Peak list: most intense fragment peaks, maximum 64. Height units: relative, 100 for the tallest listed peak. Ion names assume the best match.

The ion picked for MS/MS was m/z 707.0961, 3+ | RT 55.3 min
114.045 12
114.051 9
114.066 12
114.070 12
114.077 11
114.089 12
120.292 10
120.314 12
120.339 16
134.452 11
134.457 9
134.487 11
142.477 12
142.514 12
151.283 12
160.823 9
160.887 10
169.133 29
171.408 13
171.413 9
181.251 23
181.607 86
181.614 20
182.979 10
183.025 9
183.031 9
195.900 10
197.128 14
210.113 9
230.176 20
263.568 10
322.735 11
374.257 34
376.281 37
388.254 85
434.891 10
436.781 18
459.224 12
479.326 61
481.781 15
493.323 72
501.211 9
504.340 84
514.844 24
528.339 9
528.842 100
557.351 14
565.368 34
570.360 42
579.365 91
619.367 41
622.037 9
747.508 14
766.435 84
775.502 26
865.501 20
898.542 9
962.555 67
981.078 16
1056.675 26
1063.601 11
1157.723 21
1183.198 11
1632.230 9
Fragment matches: 376.281: y1 +K(tmt); 504.340: y3 +GA; 619.367: y4 +D; 766.435: y5 +F; 865.501: y6 +V; 962.555: y7 +P; 481.781: y7^2+; 1063.601: y8 +T; 322.735: b2^2+ +(tmt)-K(tmt)G; 775.502: b3 +M; 388.254: b3^2+; 436.781: b4^2+ +P; 493.323: b5^2+ +I; 1056.675: b6 +A; 528.842: b6^2+; 1157.723: b7 +T; 579.365: b7^2+; 570.360: b7-18^2+; 747.508: a3
Likeliest peptide: (tmt)-K(tmt)GMPIATPVFDGAK(tmt)
ID confidence: 0.99
Other possibilities: none in contention
Chemical formula: C89[13C]12H166N19[15N]3O24S | Theoretical neutral mass: 2118.2480 Da | Error: +8.7 ppm | Intensity explained: 55% | Bond coverage: 11 of 13 | Order not fixed by the main ion series: K1-G2, G12-A13

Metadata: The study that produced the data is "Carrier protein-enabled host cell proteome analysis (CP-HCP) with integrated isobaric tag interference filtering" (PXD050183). The sample comes from Escherichia coli. The sample: strain: DH5-alpha; material: cell lysate digest; medium: LB broth. Proteins were cut into peptides with trypsin. The measurements used Orbitrap Fusion as the mass spectrometer and HCD for fragmentation.